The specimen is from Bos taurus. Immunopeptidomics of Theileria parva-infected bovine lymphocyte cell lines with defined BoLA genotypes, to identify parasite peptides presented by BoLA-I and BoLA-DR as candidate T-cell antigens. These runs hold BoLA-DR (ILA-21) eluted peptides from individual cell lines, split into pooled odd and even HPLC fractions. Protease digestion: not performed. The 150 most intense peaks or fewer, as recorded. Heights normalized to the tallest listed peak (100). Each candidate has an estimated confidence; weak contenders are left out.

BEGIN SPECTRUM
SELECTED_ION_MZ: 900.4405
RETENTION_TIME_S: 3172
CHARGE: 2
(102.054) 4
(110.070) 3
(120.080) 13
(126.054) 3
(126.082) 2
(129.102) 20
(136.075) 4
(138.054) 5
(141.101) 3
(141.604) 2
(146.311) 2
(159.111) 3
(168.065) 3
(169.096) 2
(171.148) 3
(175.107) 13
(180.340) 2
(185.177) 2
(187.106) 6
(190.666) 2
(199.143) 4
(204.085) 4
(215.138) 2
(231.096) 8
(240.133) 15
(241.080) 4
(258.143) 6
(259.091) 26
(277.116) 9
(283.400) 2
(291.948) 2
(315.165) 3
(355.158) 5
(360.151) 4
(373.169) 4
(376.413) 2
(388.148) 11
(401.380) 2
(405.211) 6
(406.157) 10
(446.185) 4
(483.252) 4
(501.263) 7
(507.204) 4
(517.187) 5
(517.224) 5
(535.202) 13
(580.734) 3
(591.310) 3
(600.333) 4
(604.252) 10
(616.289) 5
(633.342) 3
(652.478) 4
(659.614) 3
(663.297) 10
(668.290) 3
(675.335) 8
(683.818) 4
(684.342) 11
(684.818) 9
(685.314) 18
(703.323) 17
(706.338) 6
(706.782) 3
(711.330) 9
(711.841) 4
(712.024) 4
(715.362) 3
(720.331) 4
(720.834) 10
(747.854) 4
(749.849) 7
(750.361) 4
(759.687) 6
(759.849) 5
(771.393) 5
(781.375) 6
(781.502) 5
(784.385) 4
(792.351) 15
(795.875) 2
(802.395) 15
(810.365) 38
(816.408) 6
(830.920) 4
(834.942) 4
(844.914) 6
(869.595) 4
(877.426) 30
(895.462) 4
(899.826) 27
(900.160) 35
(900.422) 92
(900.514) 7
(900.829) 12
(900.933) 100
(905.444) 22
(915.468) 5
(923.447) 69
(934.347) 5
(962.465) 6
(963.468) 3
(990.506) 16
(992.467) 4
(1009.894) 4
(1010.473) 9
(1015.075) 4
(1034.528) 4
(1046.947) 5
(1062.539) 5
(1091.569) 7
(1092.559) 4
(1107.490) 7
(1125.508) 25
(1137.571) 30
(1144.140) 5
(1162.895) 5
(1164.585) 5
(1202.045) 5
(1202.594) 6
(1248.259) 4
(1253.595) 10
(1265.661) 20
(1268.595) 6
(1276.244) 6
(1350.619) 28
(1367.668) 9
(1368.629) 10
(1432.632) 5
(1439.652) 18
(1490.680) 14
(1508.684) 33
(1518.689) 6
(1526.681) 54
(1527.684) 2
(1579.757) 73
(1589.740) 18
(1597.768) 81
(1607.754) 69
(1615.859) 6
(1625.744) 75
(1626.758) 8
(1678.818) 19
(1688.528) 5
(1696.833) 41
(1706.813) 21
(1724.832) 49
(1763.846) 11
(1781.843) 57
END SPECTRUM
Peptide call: EEFEKFISDKDASVVG
Conf.: secure
Modifications: none; Source protein: Protein disulfide-isomerase A3 (PDIA3, P38657); Protein positions: 143-158; Species: Bos taurus; Measured neutral mass: 1798.866 Da; Order taken from the database: none
What each peak is:
mz,ion
175.107,y2+
877.426,y9+
990.506,y10+
1137.571,y11+
1265.661,y12+
633.342,y12++
771.393,y14++
259.091,b2+
406.157,b3+
535.202,b4+
663.297,b5+
810.365,b6+
923.447,b7+
1010.473,b8+
1125.508,b9+
1253.595,b10+
1368.629,b11+
684.818,b11++
1439.652,b12+
720.331,b12++
1526.681,b13+
1625.744,b14+
1724.832,b15+
241.080,b2-H2O+
388.148,b3-H2O+
517.187,b4-H2O+
792.351,b6-H2O+
905.444,b7-H2O+
992.467,b8-H2O+
1107.490,b9-H2O+
1350.619,b11-H2O+
711.330,b12-H2O++
1508.684,b13-H2O+
1607.754,b14-H2O+
1706.813,b15-H2O+
102.054,a1+
231.096,a2+
507.204,a4+
1597.768,a14+
1696.833,a15+
159.111,internal SV-CO
169.096,internal SV-H2O
171.148,internal VV-CO
187.106,internal SV
199.143,internal VV
240.133,internal EK-H2O
258.143,internal EK
277.116,internal EF
315.165,internal KDA
373.169,internal DASV
405.211,internal FEK
446.185,internal SDKD
120.080,imm(F)
1527.684,b13+ M+1
1626.758,b14+ M+1